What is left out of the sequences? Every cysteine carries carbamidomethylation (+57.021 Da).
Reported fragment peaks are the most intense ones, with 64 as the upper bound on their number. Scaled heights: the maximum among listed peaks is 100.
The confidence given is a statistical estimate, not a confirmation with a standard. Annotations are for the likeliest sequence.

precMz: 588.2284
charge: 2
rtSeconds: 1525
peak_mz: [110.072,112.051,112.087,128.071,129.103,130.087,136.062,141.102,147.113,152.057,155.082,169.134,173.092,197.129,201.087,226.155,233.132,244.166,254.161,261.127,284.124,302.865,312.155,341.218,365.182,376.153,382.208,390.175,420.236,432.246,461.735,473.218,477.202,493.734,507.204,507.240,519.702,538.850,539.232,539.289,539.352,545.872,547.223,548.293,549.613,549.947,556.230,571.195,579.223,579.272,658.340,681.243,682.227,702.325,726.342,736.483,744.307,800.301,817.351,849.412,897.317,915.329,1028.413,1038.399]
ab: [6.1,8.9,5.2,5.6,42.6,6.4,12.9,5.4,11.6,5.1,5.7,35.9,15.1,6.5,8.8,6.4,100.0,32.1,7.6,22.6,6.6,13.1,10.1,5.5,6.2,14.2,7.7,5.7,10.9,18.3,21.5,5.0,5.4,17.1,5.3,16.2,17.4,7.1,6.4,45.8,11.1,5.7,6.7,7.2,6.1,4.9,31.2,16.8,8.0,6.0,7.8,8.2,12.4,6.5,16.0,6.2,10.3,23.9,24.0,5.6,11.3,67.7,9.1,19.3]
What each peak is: 147.113 y1, 244.166 y2, 571.195 y4, 800.301 y6, 915.329 y7, 1028.413 y8, 261.127 b2, 376.153 b3, 477.202 b4, 129.103 y1-H2O, 130.087 y1-NH3, 226.155 y2-H2O, 473.218 y4-H3PO4, 681.243 y5-H2O, 682.227 y5-NH3, 702.325 y6-H3PO4, 817.351 y7-H3PO4, 897.317 y7-H2O, 197.129 b2-CH4SO, 312.155 b3-CH4SO, 233.132 a2, 556.230 parent-CH4SO++, 579.223 parent-H2O++
Possible identities:
  M[Oxidation]LDTQCS[Phospho]PK [99%]
Calculated mass: 1174.4400 Da
Error: +1.9 ppm
Bond coverage: 7 of 8
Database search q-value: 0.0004
From protein: Brefeldin A-inhibited guanine nucleotide-exchange protein 3 (ARFGEF3, Q5TH69)
Residues: 1670-1678
Cleavage: one end was not made by the enzyme

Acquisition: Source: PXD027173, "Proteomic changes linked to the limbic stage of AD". Species of origin: Homo sapiens. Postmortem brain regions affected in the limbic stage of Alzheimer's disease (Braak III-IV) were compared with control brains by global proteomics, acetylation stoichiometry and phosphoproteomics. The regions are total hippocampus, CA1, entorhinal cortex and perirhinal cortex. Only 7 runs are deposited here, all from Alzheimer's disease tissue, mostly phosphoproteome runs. Sample details: material: brain tissue, entorhinal cortex; clinical group: Alzheimer's disease (Braak stage III-IV); extract: Fe(III)-IMAC phosphopeptide enrichment. The sample was digested using trypsin. The spectra come from Q Exactive HF, and fragmentation was by HCD.